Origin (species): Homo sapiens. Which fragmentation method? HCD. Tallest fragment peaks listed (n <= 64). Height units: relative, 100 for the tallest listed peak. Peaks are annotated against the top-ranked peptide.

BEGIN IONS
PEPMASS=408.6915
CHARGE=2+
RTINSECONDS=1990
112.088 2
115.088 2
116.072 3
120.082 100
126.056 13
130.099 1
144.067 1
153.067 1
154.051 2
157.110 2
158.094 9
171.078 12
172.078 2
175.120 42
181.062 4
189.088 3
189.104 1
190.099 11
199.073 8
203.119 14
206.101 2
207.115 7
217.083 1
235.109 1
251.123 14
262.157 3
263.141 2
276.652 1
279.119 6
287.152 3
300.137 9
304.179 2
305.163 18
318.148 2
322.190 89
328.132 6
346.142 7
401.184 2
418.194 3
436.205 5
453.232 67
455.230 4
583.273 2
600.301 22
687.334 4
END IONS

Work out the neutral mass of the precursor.
815.368 Da; that is (m/z − 1.00728) times 2.

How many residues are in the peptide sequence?
Number of residues: 6.

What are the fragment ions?
  175.120 y1 +R
  322.190 y2 +F
  453.232 y3 +M
  600.301 y4 +F
  687.334 y5 +S
  217.083 b2 +ES
  157.110 y1-H2O
  158.094 y1-NH3
  304.179 y2-H2O
  305.163 y2-NH3
  436.205 y3-NH3
  583.273 y4-NH3
  199.073 b2-H2O
  346.142 b3-H2O
  189.088 a2
  207.115 internal SF-CO
  235.109 internal SF
  251.123 internal FM-CO
  279.119 internal FM
  112.088 immonium R-NH3
  120.082 immonium F

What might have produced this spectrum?
- ESFMFR | 0.99

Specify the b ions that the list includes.
b2.

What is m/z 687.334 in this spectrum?
mz=687.334; ion=y5; description=the last 5 residues (SFMFR), charge 1+

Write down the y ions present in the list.
y1, y2, y3, y4 and y5.

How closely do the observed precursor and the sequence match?
The calculated m/z is 408.6891, so the error is +5.9 ppm.